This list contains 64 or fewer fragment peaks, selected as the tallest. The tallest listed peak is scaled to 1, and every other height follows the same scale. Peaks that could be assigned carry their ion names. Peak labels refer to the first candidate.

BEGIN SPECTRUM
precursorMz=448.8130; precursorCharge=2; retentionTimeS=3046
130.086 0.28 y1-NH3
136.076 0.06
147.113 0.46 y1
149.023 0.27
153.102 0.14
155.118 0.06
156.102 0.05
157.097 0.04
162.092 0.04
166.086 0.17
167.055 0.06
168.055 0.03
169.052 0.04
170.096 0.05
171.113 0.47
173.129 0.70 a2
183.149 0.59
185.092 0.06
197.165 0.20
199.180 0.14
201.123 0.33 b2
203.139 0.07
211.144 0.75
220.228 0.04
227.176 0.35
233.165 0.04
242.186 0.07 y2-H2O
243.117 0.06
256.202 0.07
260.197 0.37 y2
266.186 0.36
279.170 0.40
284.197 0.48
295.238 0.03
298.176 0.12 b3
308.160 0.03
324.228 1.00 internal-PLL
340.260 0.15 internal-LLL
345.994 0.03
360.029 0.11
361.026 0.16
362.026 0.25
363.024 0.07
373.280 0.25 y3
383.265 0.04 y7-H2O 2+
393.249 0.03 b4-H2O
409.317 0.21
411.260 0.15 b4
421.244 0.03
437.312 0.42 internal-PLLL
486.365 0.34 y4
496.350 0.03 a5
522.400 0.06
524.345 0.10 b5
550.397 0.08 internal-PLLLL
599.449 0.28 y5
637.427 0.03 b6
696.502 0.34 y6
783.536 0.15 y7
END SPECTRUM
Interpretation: ISPLLLLK (prob. 0.99)
Modifications: none; Chemical formula: C44H81N9O10; Mass error: +0.9 ppm; Share of listed intensity explained: 49%; Source protein: Serpin family F member 2 (SERPINF2, A0A9L0TER8); Protein's organism: Equus caballus; Measured neutral mass: 895.611 Da; Order taken from the database: none

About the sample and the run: The analysed material came from Equus caballus. The sample: material: synovial fluid; health: healthy; collection: post mortem, abattoir; extract: ProteoMiner low-abundance protein enrichment, on-bead tryptic digest. Digestion: trypsin. Mass spectrometer used: Q Exactive.